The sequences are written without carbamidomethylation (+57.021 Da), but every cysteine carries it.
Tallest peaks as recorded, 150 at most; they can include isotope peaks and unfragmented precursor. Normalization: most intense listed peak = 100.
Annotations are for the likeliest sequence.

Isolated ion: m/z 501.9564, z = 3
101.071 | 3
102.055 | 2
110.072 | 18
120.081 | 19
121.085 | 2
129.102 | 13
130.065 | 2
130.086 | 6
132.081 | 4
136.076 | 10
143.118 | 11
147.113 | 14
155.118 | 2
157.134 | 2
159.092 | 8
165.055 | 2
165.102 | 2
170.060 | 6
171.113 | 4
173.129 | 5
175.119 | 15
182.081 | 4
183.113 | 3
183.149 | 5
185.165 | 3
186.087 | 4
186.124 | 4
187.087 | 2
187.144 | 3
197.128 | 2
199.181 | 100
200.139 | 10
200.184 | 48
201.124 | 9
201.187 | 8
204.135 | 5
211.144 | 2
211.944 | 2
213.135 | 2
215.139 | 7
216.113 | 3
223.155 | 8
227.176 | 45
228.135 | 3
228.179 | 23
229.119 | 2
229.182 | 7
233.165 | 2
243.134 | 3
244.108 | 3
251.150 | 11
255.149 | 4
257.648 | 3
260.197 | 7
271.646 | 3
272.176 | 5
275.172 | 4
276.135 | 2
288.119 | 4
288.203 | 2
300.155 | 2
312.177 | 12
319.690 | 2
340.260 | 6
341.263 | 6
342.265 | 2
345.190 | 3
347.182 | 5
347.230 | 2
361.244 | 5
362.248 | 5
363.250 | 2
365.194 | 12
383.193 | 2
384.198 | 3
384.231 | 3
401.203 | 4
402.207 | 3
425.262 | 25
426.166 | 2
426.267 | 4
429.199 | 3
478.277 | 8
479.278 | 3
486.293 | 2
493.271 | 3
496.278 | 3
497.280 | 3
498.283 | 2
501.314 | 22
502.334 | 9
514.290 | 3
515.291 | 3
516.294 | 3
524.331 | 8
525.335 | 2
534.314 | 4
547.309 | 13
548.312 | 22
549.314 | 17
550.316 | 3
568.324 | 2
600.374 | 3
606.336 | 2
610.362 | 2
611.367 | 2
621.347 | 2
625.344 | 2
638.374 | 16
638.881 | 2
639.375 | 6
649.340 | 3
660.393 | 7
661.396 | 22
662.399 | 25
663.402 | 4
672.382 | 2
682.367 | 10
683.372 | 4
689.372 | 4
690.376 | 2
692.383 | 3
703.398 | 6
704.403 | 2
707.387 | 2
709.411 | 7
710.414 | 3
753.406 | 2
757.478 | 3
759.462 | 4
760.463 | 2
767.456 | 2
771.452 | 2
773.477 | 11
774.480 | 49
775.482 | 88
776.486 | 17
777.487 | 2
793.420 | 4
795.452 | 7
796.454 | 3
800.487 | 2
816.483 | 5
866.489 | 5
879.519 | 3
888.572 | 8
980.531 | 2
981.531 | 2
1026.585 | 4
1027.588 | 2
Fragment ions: 175.119 y1+, 312.177 y2+, 425.262 y3+, 213.135 y3++, 524.331 y4+, 638.374 y5+, 319.690 y5++, 709.411 y6+, 879.519 y8+, 1026.585 y9+, 228.135 b2+, 365.194 b3+, 478.277 b4+, 625.344 b5+, 682.367 b6+, 795.452 b7+, 866.489 b8+, 980.531 b9+, 621.347 y5-NH3+, 692.383 y6-NH3+, 347.182 b3-H2O+, 200.139 a2+, 767.456 a7+, 496.278 prec-NH3+++, 110.072 H immonium, 120.081 F immonium, 121.085 F immonium isotope, 426.267 y3+ isotope, 479.278 b4+ isotope, 525.335 y4+ isotope, 639.375 y5+ isotope, 683.372 b6+ isotope, 710.414 y6+ isotope, 796.454 b7+ isotope, 981.531 b9+ isotope, 1027.588 y9+ isotope
Leading candidate: NIHIFGLANVLHR (near certain, 99%)
Formula: C69H110N22O16
Calculated monoisotopic mass: 1502.8470 Da
Precursor error: +0.2 ppm
Explained intensity: 21%
Bond coverage: 11 of 12
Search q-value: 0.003

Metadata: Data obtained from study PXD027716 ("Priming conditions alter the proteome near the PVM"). The sample was obtained from Mus musculus. The peptides result from digestion with trypsin. Acquired on Q Exactive HF with HCD.